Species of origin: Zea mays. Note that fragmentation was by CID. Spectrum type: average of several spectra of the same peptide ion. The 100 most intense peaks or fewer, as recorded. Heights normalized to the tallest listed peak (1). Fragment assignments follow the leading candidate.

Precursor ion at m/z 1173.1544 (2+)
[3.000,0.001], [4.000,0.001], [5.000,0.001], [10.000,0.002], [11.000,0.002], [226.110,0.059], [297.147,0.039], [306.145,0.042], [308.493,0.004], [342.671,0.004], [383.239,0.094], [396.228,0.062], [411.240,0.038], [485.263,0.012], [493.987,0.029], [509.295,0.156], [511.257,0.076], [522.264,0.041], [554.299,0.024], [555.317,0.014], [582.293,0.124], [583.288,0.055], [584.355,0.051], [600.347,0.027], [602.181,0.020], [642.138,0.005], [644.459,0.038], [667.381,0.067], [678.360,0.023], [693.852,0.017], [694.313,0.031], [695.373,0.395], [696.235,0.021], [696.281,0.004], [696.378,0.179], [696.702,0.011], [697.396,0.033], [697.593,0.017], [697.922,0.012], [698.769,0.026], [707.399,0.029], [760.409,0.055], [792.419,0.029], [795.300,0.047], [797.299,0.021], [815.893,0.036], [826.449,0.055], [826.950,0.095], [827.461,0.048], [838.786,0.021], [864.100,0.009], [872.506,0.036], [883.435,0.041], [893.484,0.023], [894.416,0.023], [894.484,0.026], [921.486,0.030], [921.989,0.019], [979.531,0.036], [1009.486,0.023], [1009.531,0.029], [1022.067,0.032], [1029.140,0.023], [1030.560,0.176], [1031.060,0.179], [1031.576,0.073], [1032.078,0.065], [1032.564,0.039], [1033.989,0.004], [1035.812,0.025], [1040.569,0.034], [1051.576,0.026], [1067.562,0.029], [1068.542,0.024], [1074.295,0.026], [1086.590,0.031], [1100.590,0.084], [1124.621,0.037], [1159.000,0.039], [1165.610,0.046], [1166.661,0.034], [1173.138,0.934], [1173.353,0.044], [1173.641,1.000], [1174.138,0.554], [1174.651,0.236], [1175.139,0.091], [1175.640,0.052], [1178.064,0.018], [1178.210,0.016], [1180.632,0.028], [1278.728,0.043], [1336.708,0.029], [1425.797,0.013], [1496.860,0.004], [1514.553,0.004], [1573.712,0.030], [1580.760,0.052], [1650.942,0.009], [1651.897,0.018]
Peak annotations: internal PQA (297.15); b4 (511.26); a5 (554.30); b5 (582.29); b5 iso1 (583.29); a6 (667.38); b6-NH3 (678.36); b6 (695.37); b6 iso1 (696.38); b7 (792.42); y8 (872.51); y9 (1009.53); y19-NH3^2+ (1022.07); y19^2+ (1030.56); y19^2+ iso1 (1031.06); y19^2+ iso2 (1031.58); y19^2+ iso3 (1032.08); b9 (1067.56); y11 (1165.61); parent^2+ (1173.14); parent^2+ iso1 (1173.64); parent^2+ iso2 (1174.14); parent^2+ iso3 (1174.65); b10 (1180.63); y12 (1278.73); b12 (1336.71); y13 (1425.80); y15 (1650.94)
First choice: VWPQAIPQFLVGHLDLLEAAK (0.99)
Modifications: none | Molecular formula: C112H173N27O28 | Backbone bonds with an ion: 10 of 20